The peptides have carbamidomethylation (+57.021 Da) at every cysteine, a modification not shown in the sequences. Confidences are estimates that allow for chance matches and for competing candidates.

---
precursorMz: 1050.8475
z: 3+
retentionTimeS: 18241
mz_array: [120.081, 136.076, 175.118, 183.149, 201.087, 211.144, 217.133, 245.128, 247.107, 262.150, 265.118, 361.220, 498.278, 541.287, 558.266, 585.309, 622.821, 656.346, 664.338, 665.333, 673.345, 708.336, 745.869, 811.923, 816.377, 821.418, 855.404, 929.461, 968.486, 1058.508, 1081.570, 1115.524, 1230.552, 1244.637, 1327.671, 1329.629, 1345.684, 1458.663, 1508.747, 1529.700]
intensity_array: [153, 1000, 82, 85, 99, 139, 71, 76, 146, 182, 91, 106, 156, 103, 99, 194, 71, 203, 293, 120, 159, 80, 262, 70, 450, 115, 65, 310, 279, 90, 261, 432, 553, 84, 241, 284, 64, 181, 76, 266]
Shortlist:
  IPFSTFQFLYTYIAEVDGEICASHVSR 95%
Modifications: only the fixed ones
Monoisotopic mass: 3149.5168 Da
Precursor mass error: +1.2 ppm
Bond coverage: 21 of 26
From protein: Ropporin-1B (ROPN1B, Q9BZX4)
Position in protein: 156-182
Species: Homo sapiens
Residues whose order the peaks leave open: I1-P2, F3-Q7
Marked peaks:
136.076 immonium Y
1230.552 y11+
816.377 y7+
1115.524 y10+
929.461 y8+
1329.629 y12+
968.486 b8+
1529.700 y14+
1081.570 b9+
1327.671 b11-H2O+
656.346 y6+
585.309 y5+
262.150 y2+
1458.663 y13+
498.278 y4+
120.081 immonium F
247.107 internal-YT-H2O
211.144 b2+
821.418 b7+
361.220 y3+
201.087 internal-AE
558.266 y10++
265.118 internal-YT
1058.508 y9+
183.149 a2+
1244.637 b10+
175.118 y1+
708.336 internal-PFSTFQ
245.128 internal-PF
1508.747 b12+
217.133 internal-PF-CO
1345.684 b11+

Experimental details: This one is from Homo sapiens. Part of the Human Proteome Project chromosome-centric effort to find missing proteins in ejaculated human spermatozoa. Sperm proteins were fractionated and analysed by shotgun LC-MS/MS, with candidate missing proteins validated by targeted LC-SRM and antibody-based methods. The sample: material: ejaculated spermatozoa. The enzyme used for digestion was trypsin. MS2 fragmentation method: HCD.